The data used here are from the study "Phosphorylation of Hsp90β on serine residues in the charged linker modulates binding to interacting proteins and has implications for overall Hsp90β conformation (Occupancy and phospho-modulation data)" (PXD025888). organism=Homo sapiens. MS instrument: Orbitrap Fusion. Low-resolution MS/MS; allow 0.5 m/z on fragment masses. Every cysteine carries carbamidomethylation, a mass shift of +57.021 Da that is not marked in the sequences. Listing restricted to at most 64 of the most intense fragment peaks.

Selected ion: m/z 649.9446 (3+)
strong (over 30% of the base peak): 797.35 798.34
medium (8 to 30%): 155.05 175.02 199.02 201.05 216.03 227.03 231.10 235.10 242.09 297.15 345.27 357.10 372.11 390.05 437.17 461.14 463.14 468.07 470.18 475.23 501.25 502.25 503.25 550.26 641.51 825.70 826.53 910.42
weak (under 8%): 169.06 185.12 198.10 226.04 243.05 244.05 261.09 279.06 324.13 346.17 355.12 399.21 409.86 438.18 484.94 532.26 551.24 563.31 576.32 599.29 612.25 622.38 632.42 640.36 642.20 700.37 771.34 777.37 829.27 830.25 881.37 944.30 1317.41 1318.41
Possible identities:
- APEPHVEEDDDDELDSK(+8), 99%
Theoretical neutral mass: 1946.8109 Da | Intensity explained: 17% | Bonds covered: 12 of 16 | Species: Homo sapiens | Measured neutral mass: 1946.812 Da | Stretches of unproven order: A1-P2, E7-D9
Labelled peaks:
| m/z | ion |
|---|---|
| 155.05 | y(1) |
| 169.06 | b(2) |
| 242.09 | y(2) |
| 357.10 | y(3) |
| 470.18 | y(4) |
| 532.26 | b(5) |
| 599.29 | y(5) |
| 777.37 | y(13)^2 |
| 825.70 | y(14)^2 |
| 829.27 | y(7) |
| 881.37 | y(15)-18^2 |
| 944.30 | y(8) |
| 1317.41 | y(11) |